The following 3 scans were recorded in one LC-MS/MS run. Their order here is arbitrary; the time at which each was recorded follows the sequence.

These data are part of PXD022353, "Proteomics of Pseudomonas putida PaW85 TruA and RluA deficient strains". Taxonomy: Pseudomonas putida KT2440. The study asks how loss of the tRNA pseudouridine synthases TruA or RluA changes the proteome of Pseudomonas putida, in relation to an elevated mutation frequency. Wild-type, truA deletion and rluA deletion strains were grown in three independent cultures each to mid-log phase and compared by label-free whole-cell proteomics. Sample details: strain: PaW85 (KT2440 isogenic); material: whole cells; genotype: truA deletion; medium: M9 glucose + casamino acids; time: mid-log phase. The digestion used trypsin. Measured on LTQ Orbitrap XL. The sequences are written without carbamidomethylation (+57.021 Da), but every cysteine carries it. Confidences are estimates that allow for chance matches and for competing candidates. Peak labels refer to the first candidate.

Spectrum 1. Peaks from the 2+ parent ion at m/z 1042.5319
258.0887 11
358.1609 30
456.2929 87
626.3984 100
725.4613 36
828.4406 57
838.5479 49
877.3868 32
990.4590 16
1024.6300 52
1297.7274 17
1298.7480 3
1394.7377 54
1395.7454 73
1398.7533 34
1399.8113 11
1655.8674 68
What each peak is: 456.2929 -> y4; 626.3984 -> y6; 725.4613 -> y7; 838.5479 -> y8; 1024.6300 -> y9; 1655.8674 -> y14; 828.4406 -> y14++; 358.1609 -> b3; 258.0887 -> internal PC
Putative peptide: LEDAPCTCLWLVGLPALR
Certainty: fairly confident
Next best: none close
Eluted at 246.9 min

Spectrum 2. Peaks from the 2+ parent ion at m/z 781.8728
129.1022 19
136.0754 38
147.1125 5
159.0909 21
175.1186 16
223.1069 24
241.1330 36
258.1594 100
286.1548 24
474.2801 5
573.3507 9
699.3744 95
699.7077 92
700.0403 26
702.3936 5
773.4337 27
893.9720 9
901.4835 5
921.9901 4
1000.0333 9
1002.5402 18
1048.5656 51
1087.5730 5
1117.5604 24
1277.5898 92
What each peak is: 175.1186 -> y1; 474.2801 -> y3; 573.3507 -> y4; 702.3936 -> y5; 773.4337 -> y6; 901.4835 -> y7; 1002.5402 -> y8; 1117.5604 -> y9; 1277.5898 -> y10; 286.1548 -> b2; 258.1594 -> a2; 159.0909 -> immonium W
Putative peptide: WVCDTQAEVLWR
Certainty: confident
Next best: none close
Eluted at 167.1 min

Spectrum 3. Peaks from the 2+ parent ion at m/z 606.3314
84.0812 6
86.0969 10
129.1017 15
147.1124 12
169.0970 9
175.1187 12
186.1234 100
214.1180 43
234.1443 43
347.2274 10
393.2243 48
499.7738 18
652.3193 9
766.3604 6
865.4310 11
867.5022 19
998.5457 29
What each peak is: 147.1124 -> y1; 234.1443 -> y2; 347.2274 -> y3; 867.5022 -> y8; 998.5457 -> y9; 499.7738 -> y9++; 214.1180 -> b2; 766.3604 -> b7; 865.4310 -> b8; 129.1017 -> y1-H2O; 186.1234 -> a2; 84.0812 -> immonium K-NH3; 86.0969 -> immonium L/I
Putative peptide: NVMGHNLVISK
Certainty: fairly confident
Next best: none close
Eluted at 84.5 min